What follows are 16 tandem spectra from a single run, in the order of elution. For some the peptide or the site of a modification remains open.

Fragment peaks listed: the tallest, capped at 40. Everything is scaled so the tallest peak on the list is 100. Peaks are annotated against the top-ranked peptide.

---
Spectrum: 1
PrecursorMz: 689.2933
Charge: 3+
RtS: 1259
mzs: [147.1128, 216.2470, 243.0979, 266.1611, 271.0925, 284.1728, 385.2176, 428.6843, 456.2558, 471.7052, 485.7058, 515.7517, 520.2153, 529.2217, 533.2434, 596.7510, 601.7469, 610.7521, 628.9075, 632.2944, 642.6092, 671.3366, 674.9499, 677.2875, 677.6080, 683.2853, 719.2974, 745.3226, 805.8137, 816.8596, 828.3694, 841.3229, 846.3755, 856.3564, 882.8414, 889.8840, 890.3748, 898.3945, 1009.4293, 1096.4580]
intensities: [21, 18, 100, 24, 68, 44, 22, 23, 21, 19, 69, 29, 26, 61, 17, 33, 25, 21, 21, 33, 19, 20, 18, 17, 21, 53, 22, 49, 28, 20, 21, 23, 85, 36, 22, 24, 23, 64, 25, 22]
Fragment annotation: y1 at 147.1128, a2 at 243.0979, y2-18 at 266.1611, b2 at 271.0925, y2 at 284.1728, y3 at 385.2176, b6^2+ at 428.6843, y4 at 456.2558, b7^2+ at 485.7058, b8-18^2+ at 520.2153, b8^2+ at 529.2217, y10-18^2+ at 596.7510, b9-18^2+ at 601.7469, b9^2+ at 610.7521, precursor-18^3+ at 683.2853, b5 at 719.2974, y6 at 745.3226, b12^2+ at 805.8137, y13^2+ at 816.8596, y7-18 at 828.3694, b13^2+ at 841.3229, y7 at 846.3755, b6 at 856.3564, b14-18^2+ at 882.8414, y14-17^2+ at 889.8840, y14^2+ at 898.3945, y8 at 1009.4293, y9 at 1096.4580
Suggested sequence: [+26.0157]-DEYERHNSYTC[+57.0215]EATHK (prob. 0.90)
Bond coverage: 12 of 15

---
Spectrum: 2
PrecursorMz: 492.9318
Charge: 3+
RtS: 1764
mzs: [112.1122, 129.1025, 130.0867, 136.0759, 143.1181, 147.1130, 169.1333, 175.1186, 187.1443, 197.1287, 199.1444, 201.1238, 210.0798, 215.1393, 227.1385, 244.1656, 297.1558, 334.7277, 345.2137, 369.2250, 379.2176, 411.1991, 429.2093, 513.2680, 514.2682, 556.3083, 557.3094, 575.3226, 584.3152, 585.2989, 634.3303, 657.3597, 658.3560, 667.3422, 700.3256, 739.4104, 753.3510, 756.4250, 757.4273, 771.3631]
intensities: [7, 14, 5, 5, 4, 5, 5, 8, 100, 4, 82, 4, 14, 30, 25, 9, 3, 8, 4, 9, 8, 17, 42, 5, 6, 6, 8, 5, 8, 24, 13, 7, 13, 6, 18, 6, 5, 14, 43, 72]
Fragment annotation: no ion series assigned
Suggested sequence: no reliable match

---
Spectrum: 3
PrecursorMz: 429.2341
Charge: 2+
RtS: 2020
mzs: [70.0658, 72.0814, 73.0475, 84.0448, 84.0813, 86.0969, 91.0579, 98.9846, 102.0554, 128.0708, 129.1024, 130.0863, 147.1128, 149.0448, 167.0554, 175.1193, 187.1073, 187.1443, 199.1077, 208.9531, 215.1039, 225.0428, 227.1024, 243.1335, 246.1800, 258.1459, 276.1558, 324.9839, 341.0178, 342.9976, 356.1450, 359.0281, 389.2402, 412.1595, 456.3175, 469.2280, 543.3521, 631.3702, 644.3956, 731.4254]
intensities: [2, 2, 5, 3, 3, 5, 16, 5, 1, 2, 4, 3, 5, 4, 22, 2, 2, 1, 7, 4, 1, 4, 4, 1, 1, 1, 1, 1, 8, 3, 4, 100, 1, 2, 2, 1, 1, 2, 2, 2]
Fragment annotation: a1 at 70.0658, imm. E-18 at 84.0448, imm. K-17 at 84.0813, imm. L/I at 86.0969, imm. E at 102.0554, y1-18 at 129.1024, y1-17 at 130.0863, y1 at 147.1128, a2 at 199.1077, b2 at 227.1024, y2-18 at 258.1459, y2 at 276.1558, b3 at 356.1450, y3 at 389.2402, b4 at 469.2280, y5 at 631.3702
Suggested sequence: [+26.0157]-AEEILEK (prob. 0.75)

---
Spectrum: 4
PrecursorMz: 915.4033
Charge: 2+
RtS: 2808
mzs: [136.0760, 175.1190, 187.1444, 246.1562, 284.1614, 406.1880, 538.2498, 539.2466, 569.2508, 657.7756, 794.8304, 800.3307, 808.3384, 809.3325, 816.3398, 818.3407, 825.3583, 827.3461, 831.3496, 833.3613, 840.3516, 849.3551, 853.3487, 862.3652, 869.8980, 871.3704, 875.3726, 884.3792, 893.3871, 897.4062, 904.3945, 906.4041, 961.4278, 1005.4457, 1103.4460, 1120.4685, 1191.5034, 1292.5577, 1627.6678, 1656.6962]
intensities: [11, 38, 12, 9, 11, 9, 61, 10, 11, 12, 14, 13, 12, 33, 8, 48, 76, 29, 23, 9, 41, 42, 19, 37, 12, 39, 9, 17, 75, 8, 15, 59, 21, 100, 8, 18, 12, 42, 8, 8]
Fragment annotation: imm. Y at 136.0760, y1 at 175.1190, a2 at 187.1444, y2 at 246.1562, b3-18 at 284.1614, y3 at 406.1880, b5 at 538.2498, y4 at 569.2508, y14^2+ at 808.3384, y6-17 at 816.3398, b8 at 825.3583, y6 at 833.3613, y7 at 904.3945, precursor-18^2+ at 906.4041, y8 at 1005.4457, y9-17 at 1103.4460, y9 at 1120.4685, y10 at 1191.5034, y11 at 1292.5577
Suggested sequence: ITSVDTADTATYYC[+57.0215]AR, carrying a sodium ion in place of a proton (+21.982 Da) at an undetermined site (prob. 0.90)
Protein: Immunoglobulin heavy variable V8-12 (Ighv8-12, A0A0G2JDE1)
Species: Mus musculus

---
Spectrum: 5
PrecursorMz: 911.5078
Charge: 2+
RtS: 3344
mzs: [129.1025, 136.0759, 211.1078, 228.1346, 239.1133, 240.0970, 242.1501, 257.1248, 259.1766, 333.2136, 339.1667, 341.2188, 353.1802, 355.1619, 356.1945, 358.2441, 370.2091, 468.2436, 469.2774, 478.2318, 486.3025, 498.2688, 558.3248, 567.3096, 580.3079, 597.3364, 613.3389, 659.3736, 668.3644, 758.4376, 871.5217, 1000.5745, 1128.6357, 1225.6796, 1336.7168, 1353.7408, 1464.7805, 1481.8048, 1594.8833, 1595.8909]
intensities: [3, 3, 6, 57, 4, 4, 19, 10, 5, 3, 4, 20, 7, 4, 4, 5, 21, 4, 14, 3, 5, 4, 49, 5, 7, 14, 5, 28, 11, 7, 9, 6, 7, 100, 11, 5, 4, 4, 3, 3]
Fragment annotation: no ion series assigned
Suggested sequence: no reliable match

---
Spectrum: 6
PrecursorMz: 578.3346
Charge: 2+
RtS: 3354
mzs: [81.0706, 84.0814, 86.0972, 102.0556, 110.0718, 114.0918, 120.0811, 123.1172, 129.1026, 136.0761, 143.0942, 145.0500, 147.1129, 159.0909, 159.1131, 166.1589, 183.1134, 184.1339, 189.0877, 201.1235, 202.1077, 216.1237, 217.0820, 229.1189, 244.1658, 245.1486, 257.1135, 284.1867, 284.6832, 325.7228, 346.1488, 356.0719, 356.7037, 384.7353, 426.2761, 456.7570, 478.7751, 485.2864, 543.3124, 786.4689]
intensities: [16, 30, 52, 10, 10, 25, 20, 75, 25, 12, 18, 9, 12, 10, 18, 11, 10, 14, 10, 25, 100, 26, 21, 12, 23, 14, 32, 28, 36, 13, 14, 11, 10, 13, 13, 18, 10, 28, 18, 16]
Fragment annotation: imm. K-17 at 84.0814, imm. L/I at 86.0972, a1 at 114.0918, y1-18 at 129.1026, y1 at 147.1129, a2 at 229.1189, y2 at 244.1658, b2 at 257.1135, y7-18^2+ at 384.7353, b8^2+ at 456.7570, y7 at 786.4689
Suggested sequence: [+42.0106]-VDISDVKIPK (prob. 0.35)

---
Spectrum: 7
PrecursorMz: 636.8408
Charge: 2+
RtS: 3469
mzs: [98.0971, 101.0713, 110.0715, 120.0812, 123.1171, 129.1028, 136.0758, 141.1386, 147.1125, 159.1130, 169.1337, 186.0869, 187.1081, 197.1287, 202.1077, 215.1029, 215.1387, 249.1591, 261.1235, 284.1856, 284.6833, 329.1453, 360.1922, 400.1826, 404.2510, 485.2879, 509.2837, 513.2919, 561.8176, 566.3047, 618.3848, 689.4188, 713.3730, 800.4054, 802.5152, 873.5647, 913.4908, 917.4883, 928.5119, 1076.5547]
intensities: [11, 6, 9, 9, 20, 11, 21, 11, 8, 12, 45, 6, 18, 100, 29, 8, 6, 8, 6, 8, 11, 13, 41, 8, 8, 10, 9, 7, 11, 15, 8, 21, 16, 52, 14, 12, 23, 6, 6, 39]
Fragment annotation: a1 at 98.0971, imm. H at 110.0715, imm. F at 120.0812, y1-18 at 129.1028, imm. Y at 136.0758, y1 at 147.1125, a2 at 169.1337, y2-17 at 187.1081, b2 at 197.1287, b3 at 360.1922, y5 at 509.2837, y6 at 566.3047, y7 at 713.3730, y8 at 800.4054, y9 at 913.4908, y10 at 1076.5547
Suggested sequence: [+26.0157]-VAYISFGPHAGK (prob. 0.80)

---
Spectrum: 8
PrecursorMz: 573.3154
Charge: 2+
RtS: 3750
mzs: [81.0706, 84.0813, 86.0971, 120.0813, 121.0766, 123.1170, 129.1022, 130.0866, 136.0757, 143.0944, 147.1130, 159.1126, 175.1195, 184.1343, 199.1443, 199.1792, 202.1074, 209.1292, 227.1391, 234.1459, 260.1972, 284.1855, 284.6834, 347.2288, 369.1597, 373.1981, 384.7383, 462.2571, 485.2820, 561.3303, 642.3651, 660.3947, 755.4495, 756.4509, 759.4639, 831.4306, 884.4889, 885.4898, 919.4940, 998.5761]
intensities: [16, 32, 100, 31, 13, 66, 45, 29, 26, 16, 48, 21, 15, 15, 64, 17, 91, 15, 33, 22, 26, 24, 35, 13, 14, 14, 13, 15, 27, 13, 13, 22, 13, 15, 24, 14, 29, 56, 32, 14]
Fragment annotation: imm. K-17 at 84.0813, imm. L/I at 86.0971, y1-18 at 129.1022, y1-17 at 130.0866, y1 at 147.1130, a2 at 199.1443, b2-18 at 209.1292, b2 at 227.1391, y2 at 234.1459, y3 at 347.2288, b3-18 at 369.1597, y4 at 462.2571, y5 at 561.3303, y6 at 660.3947, y7 at 759.4639, y8 at 919.4940
Suggested sequence: [+26.0157]-VTC[+57.0215]VVVDISK (prob. 0.85)
Bond coverage: 8 of 9

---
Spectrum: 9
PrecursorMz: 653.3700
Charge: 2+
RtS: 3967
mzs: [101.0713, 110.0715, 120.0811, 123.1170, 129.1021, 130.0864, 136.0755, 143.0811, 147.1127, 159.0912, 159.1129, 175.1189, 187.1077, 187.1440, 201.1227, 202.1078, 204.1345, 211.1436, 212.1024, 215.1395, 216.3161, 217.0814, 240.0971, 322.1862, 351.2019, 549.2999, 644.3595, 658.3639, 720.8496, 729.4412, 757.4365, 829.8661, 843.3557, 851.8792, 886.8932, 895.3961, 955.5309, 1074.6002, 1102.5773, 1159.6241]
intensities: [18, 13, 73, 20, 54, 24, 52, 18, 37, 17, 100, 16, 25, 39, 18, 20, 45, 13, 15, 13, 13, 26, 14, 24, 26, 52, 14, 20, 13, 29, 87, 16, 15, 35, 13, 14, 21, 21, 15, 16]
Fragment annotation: imm. F at 120.0811, y1-18 at 129.1021, y1-17 at 130.0864, y1 at 147.1127, y2-17 at 187.1077, y2 at 204.1345, y3 at 351.2019, y5 at 549.2999, precursor-18^2+ at 644.3595, b5 at 658.3639, y7-18 at 729.4412, b6 at 757.4365, b8 at 955.5309, b10 at 1159.6241
Suggested sequence: [+42.0106]-RFVNVVPTFGK (prob. 0.60)

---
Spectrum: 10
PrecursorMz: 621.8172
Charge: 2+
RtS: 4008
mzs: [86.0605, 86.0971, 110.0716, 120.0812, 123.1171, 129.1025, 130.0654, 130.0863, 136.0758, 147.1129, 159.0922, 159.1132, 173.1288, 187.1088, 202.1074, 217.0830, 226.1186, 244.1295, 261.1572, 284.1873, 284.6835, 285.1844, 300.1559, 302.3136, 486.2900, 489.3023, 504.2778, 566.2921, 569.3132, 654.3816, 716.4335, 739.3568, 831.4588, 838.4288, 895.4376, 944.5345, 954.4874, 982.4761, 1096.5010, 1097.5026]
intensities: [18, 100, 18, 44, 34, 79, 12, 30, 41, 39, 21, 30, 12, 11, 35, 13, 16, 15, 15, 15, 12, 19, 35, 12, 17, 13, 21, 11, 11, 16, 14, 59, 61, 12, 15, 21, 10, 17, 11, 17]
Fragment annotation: imm. F at 120.0812, y1-18 at 129.1025, y1-17 at 130.0863, y1 at 147.1129, y2-17 at 244.1295, y2 at 261.1572, y5 at 504.2778, b5 at 739.3568, b6 at 838.4288, b7 at 895.4376, a8 at 954.4874, b8 at 982.4761, b9 at 1096.5010
Suggested sequence: [+26.0157]-RFFFDVGSNK (prob. 0.70)

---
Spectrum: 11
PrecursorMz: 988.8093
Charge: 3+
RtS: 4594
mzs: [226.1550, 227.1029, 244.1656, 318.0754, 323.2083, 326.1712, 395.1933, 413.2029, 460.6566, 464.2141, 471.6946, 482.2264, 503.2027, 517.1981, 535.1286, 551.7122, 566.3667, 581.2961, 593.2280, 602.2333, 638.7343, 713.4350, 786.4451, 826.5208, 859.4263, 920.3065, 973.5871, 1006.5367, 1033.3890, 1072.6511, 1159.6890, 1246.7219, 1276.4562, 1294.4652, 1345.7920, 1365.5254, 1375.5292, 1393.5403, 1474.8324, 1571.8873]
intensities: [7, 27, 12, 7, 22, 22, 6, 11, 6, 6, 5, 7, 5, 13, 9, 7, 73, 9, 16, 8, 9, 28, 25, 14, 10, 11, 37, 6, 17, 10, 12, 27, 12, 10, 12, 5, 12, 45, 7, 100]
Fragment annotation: y2-18 at 226.1550, int PE at 227.1029, y2 at 244.1656, b2 at 318.0754, int PPK at 323.2083, int VPE at 326.1712, int PEVS at 413.2029, b7^2+ at 460.6566, b8^2+ at 517.1981, b4 at 535.1286, y5 at 566.3667, b10-18^2+ at 638.7343, y6 at 713.4350, y14^2+ at 786.4451, y7 at 826.5208, b7 at 920.3065, y8 at 973.5871, b8 at 1033.3890, y9 at 1072.6511, y10 at 1159.6890, y11 at 1246.7219, b10-18 at 1276.4562, b10 at 1294.4652, y12 at 1345.7920, b11-18 at 1375.5292, b11 at 1393.5403, y13 at 1474.8324, y14 at 1571.8873
Suggested sequence: [+42.0106]-DC[+57.0215]GC[+57.0215]KPC[+57.0215]IC[+57.0215]TVPEVSSVFIFPPKPK (prob. 0.85)
Molecular formula: C131H206N32O38S4
Bond coverage: 16 of 24

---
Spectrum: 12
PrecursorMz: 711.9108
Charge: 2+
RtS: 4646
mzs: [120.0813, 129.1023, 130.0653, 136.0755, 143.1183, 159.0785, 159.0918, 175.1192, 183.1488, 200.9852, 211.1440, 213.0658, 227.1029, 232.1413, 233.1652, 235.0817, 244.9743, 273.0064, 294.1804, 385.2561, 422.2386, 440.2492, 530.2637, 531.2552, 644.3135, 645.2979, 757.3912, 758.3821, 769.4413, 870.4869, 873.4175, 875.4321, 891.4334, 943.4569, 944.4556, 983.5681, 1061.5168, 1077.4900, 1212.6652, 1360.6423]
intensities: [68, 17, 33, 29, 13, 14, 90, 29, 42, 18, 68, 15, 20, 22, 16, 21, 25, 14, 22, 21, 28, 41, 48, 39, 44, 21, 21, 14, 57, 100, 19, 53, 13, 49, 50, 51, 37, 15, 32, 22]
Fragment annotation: y1 at 175.1192, a2 at 183.1488, b2 at 211.1440, b3-18 at 294.1804, y3 at 385.2561, b4-18 at 422.2386, b4 at 440.2492, y7 at 769.4413, y8 at 870.4869, y9 at 983.5681, y11 at 1212.6652
Suggested sequence: [+26.0157]-LATQLTGPVMPIR (prob. 0.80)

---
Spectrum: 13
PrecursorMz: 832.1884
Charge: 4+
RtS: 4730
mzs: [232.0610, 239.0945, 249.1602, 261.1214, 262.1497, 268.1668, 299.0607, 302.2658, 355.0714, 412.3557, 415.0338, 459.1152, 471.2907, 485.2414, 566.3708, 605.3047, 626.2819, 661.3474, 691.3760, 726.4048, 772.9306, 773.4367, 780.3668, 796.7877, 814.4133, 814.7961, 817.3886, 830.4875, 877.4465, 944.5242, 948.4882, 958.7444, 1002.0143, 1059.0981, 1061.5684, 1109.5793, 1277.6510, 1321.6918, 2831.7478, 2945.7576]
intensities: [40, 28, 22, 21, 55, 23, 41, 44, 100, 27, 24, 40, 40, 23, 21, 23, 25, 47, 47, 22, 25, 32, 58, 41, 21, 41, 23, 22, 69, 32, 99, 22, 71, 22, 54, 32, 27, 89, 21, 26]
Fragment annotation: y2 at 262.1497, b11^2+ at 605.3047, y15^2+ at 830.4875, y9 at 948.4882, y10 at 1061.5684, y20^2+ at 1109.5793
Suggested sequence: IITHPNFNGNTLDNDIMLIKLSSP[+15.9949]ATLNSR (prob. 0.35)

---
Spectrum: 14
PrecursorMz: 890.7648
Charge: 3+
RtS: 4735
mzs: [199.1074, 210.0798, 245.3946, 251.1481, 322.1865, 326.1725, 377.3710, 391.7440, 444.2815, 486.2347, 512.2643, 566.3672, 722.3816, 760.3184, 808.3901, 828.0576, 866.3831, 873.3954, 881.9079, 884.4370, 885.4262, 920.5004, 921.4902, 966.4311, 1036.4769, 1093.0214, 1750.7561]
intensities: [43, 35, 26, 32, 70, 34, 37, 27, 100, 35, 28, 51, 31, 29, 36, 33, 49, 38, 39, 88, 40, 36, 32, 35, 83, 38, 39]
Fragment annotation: int LAH at 322.1865, y4 at 444.2815, b4 at 486.2347, y7 at 884.4370, b8 at 920.5004, b15-18^2+ at 966.4311, y16^2+ at 1036.4769, y17^2+ at 1093.0214, y13 at 1750.7561
Suggested sequence: GLEWLAHIWWNDDKYYNPSLK plus a sodium ion in place of a proton (+21.982 Da), site not determined (prob. 0.40)

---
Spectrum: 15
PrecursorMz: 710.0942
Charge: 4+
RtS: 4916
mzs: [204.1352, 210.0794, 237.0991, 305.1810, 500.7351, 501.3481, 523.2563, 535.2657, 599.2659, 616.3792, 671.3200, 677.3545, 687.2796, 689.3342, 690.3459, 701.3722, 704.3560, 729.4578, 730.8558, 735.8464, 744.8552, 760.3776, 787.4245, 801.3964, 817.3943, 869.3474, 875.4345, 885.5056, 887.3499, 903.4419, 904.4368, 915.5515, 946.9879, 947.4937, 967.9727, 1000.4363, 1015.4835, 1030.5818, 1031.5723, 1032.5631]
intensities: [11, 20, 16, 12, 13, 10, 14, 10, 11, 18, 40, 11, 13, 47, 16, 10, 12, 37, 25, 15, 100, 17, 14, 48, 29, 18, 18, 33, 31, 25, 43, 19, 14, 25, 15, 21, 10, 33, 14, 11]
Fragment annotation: no ion series assigned
Suggested sequence: unassigned

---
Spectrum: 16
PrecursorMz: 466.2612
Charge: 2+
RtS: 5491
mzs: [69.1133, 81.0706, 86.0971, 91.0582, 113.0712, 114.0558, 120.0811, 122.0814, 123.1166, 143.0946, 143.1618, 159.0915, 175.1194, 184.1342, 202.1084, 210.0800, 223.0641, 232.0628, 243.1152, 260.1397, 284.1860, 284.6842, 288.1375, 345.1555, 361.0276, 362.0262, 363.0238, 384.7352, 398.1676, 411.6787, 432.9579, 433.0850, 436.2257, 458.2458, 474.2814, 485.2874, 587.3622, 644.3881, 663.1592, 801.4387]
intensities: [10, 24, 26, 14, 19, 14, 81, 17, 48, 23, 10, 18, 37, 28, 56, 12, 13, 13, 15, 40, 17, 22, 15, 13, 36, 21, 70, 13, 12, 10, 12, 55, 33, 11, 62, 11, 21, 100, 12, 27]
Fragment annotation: imm. L/I at 86.0971, a1 at 113.0712, imm. F at 120.0811, imm. W at 159.0915, y1 at 175.1194, a2 at 260.1397, b2 at 288.1375, b3 at 345.1555, b4 at 458.2458, y3 at 474.2814, y4 at 587.3622, y5 at 644.3881
Suggested sequence: [+26.0157]-NFGIWLR (prob. 0.85)
Bond coverage: 4 of 6
Protein: Large ribosomal subunit protein eL20 (Rpl18a, P62717)
Species: Mus musculus

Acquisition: The specimen is from Mus musculus. enzyme=trypsin. Data were collected with HCD fragmentation on Q Exactive HF.